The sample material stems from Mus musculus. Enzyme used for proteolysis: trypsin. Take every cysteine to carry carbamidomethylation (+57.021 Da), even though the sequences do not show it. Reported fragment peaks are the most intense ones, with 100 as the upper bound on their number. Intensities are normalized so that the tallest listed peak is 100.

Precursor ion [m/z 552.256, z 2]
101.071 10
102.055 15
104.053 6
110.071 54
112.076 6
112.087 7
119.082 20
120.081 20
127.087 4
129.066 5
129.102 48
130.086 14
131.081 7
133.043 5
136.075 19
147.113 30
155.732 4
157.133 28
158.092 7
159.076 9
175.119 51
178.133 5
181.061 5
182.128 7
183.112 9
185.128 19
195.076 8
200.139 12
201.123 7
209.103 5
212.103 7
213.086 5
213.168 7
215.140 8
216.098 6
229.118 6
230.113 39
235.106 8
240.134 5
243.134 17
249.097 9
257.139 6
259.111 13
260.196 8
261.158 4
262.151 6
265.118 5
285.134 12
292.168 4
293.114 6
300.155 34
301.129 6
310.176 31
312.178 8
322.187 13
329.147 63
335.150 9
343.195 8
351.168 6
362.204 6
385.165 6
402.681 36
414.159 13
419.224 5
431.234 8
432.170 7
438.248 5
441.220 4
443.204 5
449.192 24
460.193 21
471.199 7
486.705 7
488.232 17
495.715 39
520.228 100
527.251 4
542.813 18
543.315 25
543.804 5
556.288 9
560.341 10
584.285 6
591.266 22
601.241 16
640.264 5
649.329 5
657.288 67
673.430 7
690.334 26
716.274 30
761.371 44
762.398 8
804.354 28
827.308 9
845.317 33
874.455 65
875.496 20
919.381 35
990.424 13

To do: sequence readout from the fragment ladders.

Precursor neutral mass is 1102.497 Da (m/z 552.256, charge state 2+).

y ions, from the C-terminus, starting at water plus a proton (19.018):
y1 175.119: +156.101 = R
y2 335.150: +160.031 = C(+57.02)
y3 449.192: +114.042 = N
y4 520.228: +71.036 = A
y5 657.288: +137.060 = H
y6 804.354: +147.066 = F
y7 919.381: +115.027 = D
y8 990.424: +71.043 = A
From the last y ion to the intact peptide (MH+): 113.08 = L/I

Start at 1.007 (a proton) and follow the b series from the N-terminus:
b2 185.128: +184.121 = a gap consistent with A + L/I
b3 300.155: +115.027 = D
b5 584.285: +284.130 = a gap consistent with F + H

The matched sequence, LADFHANCR, has a theoretical mass of 1102.498 Da. Telling L from I takes more than these masses.

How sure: very high, 99%
Fragment annotation:
imm. H: 110.071
imm. R-NH3: 112.087
imm. F: 120.081
imm. C(cam): 133.043
a2: 157.133
y1-NH3: 158.092
y1: 175.119
b2: 185.128
int. HA: 209.103
int. FH-CO: 257.139
int. FH: 285.134
b3: 300.155
y5²⁺: 329.147
y2: 335.150
y6²⁺: 402.681
y3-NH3: 432.170
y3: 449.192
y7²⁺: 460.193
int. ADFH: 471.199
y8-H2O²⁺: 486.705
y8²⁺: 495.715
y4: 520.228
a5: 556.288
b5: 584.285
y5-NH3: 640.264
y5: 657.288
y6: 804.354
y7: 919.381
y8: 990.424